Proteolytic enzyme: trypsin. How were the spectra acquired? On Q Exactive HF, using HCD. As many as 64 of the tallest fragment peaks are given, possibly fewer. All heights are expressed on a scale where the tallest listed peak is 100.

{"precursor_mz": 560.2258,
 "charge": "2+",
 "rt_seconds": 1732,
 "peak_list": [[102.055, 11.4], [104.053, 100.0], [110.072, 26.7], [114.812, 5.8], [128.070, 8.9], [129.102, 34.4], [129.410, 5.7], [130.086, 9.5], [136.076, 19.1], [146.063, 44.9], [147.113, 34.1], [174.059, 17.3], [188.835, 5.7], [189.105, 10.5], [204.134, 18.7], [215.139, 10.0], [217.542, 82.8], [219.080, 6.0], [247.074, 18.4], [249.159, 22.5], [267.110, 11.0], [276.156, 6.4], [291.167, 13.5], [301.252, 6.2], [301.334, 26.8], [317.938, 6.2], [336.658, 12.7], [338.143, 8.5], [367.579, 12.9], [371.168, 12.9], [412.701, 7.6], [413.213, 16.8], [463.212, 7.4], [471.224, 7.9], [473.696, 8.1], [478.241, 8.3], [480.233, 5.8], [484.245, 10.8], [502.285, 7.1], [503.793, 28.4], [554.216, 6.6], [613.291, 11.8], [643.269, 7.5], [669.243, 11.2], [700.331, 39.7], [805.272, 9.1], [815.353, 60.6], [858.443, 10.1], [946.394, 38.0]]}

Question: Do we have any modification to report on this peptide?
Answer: Yes, this peptide carries acetylation on the N-terminus.

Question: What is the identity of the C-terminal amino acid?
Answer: Lysine, written K.

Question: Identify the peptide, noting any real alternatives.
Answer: [Acetyl]-MMDSEAHEK 99%

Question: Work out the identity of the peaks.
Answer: 102.055 [immonium E], 104.053 [immonium M], 110.072 [immonium H], 129.102 [y1-H2O], 130.086 [y1-NH3], 146.063 [a1], 147.113 [y1], 174.059 [b1], 219.080 [MD-CO internal], 247.074 [MD internal], 267.110 [HE internal], 276.156 [y2], 338.143 [EAH internal], 413.213 [y3], 473.696 [y8^2], 484.245 [y4], 613.291 [y5], 700.331 [y6], 815.353 [y7], 946.394 [y8]

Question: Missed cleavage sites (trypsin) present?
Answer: No, none.

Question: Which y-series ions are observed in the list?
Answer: y1, y2, y3, y4, y5, y6, y7 and y8.

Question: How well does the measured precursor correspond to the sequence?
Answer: The error is -0.2 ppm, given a calculated m/z of 560.2259.

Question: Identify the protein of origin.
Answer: Mitochondrial nicotinamide adenine dinucleotide transporter SLC25A51 (Slc25a51, Q5HZI9), residues 1 to 9.